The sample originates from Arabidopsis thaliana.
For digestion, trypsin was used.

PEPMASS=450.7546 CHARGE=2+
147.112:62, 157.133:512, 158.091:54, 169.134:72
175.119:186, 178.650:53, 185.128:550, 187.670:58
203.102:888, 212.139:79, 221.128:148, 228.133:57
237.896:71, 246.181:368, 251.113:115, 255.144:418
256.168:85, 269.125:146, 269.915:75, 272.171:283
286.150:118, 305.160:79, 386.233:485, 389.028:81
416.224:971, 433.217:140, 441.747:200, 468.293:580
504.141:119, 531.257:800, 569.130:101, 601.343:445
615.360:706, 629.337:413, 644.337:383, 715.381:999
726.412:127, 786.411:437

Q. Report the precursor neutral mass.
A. Neutral mass: 899.495 Da; formula: (m/z − 1.00728) × 2.

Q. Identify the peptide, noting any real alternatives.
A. ERFPVPR 98%

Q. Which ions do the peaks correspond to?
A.
158.091  y1-NH3
175.119  y1
255.144  y2-NH3
269.125  b2-NH3
272.171  y2
286.150  b2
386.233  y6++
433.217  b3
441.747  precursor-H2O++
468.293  y4
601.343  a5
615.360  y5
629.337  b5

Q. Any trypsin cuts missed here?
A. Yes, 1: after R2.

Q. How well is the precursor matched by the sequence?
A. The error is -3.4 ppm, given a calculated m/z of 450.7561.

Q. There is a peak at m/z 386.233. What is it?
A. The peak at m/z 386.233 comes from y6++, that is, the last 6 residues (RFPVPR), charge 2+.